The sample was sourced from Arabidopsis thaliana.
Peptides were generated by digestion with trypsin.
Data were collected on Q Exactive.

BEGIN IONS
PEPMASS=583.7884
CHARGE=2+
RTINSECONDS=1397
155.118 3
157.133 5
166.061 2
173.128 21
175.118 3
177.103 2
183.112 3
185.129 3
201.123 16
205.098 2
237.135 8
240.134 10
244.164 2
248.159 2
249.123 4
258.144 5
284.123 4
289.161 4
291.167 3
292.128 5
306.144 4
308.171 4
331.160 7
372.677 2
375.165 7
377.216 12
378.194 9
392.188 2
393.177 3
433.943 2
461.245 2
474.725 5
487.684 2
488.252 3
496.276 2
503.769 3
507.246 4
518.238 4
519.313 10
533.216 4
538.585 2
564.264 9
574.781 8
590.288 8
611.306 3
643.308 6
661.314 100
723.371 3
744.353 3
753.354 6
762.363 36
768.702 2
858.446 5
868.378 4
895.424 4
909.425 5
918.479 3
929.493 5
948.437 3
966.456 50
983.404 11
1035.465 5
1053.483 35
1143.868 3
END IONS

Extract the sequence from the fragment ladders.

Converting the precursor at m/z 583.7884 (2+) to neutral mass gives 1165.562 Da.

y series, read from the C-terminus, starting from water plus a proton (19.018):
y? 291.167: +272.149 = unidentified residues
y? 378.194: +87.027 = S
y? 507.246: +129.052 = E
y? 564.264: +57.018 = G
y? 661.314: +97.050 = P
y? 762.363: +101.049 = T
y? 909.425: +147.062 = F
y? 966.456: +57.031 = G
y? 1053.483: +87.027 = S
The last y ion falls 113.09 short of MH+, which corresponds to L/I

Beginning at a proton (1.007), read the b ions from the N-terminus:
b2 201.123: +200.116 = a mass that would fit L/I + S, or T + V
b3 258.144: +57.021 = G

Putting the steps together: LSGFTPGES[272.149]. This is not a full sequence. Each L may be isoleucine.

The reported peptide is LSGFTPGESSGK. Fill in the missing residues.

272.149 Da is SGK, whose residues add up to 272.148.
Its calculated mass is 1165.562 Da, and the precursor gives 1165.562.

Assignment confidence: confident, 99%
Annotation: a2 173.128 | int GF-CO 177.103 | b2-H2O 183.112 | b2 201.123 | int GF 205.098 | b3-H2O 240.134 | int FT 249.123 | b3 258.144 | int PGE 284.123 | y3 291.167 | int SGF 292.128 | int GFT 306.144 | y7 2+ 331.160 | y8-H2O 2+ 372.677 | y4 378.194 | int SGFT 393.177 | y10-H2O 2+ 474.725 | b5-H2O 488.252 | y5 507.246 | y11-H2O 2+ 518.238 | y6 564.264 | parent-H2O 2+ 574.781 | y7-H2O 643.308 | y7 661.314 | y8-H2O 744.353 | y8 762.363 | y9 909.425 | y10-H2O 948.437 | y10 966.456 | y11-H2O 1035.465 | y11 1053.483